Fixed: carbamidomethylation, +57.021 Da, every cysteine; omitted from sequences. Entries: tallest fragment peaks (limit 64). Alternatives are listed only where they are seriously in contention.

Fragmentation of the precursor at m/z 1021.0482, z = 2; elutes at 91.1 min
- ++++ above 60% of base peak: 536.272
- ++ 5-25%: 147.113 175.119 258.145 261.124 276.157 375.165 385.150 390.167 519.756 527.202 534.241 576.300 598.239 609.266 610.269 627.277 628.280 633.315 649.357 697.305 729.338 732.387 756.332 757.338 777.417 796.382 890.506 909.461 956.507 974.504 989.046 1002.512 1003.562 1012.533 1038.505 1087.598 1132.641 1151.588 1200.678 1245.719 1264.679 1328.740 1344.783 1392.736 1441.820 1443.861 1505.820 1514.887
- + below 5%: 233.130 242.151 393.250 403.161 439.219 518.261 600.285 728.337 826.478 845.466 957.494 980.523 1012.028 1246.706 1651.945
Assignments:
147.113 y1 +K
276.157 y2 +E
439.219 y3 +Y
536.272 y4 +P
649.357 y5 +I
777.417 y6 +Q
890.506 y7 +L
1132.641 y9 +EL
1245.719 y10 +L
1344.783 y11 +V
1443.861 y12 +V
1514.887 y13 +A
1651.945 y14 +H
826.478 y14^2
527.202 b5
598.239 b6 +A
697.305 b7 +V
796.382 b8 +V
909.461 b9 +L
1038.505 b10 +E
519.756 b10^2
1151.588 b11 +L
576.300 b11^2
1264.679 b12 +L
1392.736 b13 +Q
1505.820 b14 +I
258.145 y2-H2O
518.261 y4-H2O
534.241 b6-CH4SO
633.315 b7-CH4SO
845.466 b9-CH4SO
974.504 b10-CH4SO
1087.598 b11-CH4SO
1200.678 b12-CH4SO
1328.740 b13-CH4SO
1441.820 b14-CH4SO
989.046 p-CH4SO^2
1012.533 p-NH3^2
233.130 int PY-CO
242.151 int LQ
261.124 int PY
390.167 int PYE
Proposed peptide: NM[Oxidation]GAHAVVLELLQIPYEK (prob. 0.99)
Modifications: oxidation on M2 | Monoisotopic mass: 2040.0714 Da | Explained intensity: 72% | Cleavages seen: 14 of 17 | From protein: Inositol 1,4,5-trisphosphate-gated calcium channel ITPR1 (ITPR1, Q14643) | Residues: 1217-1234 | Taxon: Homo sapiens | Observed mass: 2040.082 Da

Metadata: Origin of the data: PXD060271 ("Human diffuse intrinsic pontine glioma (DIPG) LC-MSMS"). The sample originates from Homo sapiens. Digested with trypsin. Run on Q Exactive HF, fragmented with HCD.